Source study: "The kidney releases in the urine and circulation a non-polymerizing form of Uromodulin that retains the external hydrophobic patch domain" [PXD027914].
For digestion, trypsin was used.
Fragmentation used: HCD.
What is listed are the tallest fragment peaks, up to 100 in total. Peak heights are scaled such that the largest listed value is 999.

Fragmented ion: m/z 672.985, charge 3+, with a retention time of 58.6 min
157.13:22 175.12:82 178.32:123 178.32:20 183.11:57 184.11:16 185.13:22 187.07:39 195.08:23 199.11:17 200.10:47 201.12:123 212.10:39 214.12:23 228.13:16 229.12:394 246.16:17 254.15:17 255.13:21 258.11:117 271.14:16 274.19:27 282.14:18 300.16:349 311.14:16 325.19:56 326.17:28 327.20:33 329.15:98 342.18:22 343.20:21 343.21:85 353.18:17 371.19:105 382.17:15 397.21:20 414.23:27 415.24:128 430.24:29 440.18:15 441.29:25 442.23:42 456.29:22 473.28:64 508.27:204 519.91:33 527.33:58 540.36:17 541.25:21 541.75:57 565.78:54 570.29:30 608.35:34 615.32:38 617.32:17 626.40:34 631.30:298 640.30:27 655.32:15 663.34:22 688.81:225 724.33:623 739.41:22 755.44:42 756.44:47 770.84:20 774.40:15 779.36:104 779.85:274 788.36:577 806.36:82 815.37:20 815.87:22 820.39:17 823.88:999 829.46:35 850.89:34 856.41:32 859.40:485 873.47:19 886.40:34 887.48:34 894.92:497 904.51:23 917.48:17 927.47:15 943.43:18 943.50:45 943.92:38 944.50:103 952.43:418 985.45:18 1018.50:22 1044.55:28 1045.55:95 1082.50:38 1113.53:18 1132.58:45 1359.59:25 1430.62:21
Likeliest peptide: LDAAAQADMDADRAELNAR
Estimated confidence: very high
Residues whose order the peaks leave open: A11-D12, R13-E15, L16-N17
Peak identities:
- 175.12: y1+
- 187.07: internal DA
- 200.10: internal AQ
- 201.12: a2+
- 214.12: internal AAA
- 228.13: internal LN
- 229.12: b2+
- 246.16: y2+
- 258.11: internal DAA
- 271.14: internal AAQ
- 282.14: b3-H2O+
- 300.16: b3+
- 329.15: internal DAAA
- 342.18: internal AAAQ
- 343.20: a4+
- 353.18: b4-H2O+
- 371.19: b4+
- 414.23: a5+
- 415.24: y7++
- 442.23: b5+
- 473.28: y4+
- 508.27: y9++
- 565.78: y10++
- 570.29: b6+
- 631.30: y11++
- 688.81: y12++
- 724.33: y13++
- 779.36: y14-H2O++
- 779.85: y14-NH3++
- 788.36: y14++
- 815.37: y15-NH3++
- 815.87: y15-NH3++ isotope
- 823.88: y15++
- 829.46: y7+
- 850.89: y16-NH3++
- 859.40: y16++
- 886.40: b17++
- 894.92: y17++
- 927.47: y8-NH3+
- 943.43: y18-H2O++
- 943.92: y18-NH3++
- 952.43: y18++
- 1113.53: y10-NH3+
- 1359.59: y12-NH3+
- 1430.62: y13-NH3+